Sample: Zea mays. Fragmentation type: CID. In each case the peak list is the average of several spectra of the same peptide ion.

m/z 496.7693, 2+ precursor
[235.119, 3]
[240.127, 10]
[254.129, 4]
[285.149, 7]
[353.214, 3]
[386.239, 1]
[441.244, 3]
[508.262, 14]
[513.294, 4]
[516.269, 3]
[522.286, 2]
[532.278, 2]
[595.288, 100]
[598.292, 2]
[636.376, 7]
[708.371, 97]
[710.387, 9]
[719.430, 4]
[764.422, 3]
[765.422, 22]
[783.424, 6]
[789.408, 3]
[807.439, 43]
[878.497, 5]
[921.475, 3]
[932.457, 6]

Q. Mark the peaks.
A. {"508.262": "y3", "595.288": "y4", "708.371": "y5", "807.439": "y6", "921.475": "y7", "285.149": "b3"}

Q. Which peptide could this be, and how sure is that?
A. ANVLSFWR (99%)

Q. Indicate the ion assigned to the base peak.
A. The peak at m/z 595.288 belongs to y4, i.e. the last 4 residues (SFWR), charge 1+.